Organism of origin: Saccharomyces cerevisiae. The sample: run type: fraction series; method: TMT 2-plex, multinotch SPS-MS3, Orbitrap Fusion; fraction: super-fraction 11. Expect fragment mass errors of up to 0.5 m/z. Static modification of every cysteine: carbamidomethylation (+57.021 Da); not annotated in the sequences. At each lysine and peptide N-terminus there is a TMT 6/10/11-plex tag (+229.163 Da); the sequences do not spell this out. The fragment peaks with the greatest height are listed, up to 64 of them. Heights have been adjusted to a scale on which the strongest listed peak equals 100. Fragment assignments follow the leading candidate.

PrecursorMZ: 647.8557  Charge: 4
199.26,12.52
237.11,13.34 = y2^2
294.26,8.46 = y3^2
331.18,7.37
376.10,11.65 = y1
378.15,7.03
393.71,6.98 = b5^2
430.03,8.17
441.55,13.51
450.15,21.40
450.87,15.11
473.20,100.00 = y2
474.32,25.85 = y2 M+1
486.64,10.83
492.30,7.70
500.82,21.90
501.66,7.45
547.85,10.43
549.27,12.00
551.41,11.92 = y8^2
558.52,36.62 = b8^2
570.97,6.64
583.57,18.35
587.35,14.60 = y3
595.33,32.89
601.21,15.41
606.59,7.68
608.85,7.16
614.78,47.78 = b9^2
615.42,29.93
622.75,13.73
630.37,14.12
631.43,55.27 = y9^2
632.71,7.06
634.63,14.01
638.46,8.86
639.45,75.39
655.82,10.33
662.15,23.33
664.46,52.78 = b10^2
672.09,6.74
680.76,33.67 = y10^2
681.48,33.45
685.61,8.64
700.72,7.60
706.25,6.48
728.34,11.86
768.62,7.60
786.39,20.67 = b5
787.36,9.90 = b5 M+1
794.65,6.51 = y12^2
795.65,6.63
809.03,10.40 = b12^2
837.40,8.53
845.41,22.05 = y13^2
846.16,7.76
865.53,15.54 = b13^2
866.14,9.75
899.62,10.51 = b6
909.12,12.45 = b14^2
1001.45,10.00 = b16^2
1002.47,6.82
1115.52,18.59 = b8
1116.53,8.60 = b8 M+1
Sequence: VLENTLTDIVCELSNANPK (0.99)
Modifications: only the fixed ones
Theoretical neutral mass: 2587.3933 Da
Precursor error: +0.2 ppm
Explained intensity: 50%
Backbone bonds with an ion: 13 of 18
Protein: SAGA complex/NuA4 acetyltransferase complex subunit TRA1 (TRA1, P38811)
Protein's organism: Saccharomyces cerevisiae
Measured neutral mass: 2587.394 Da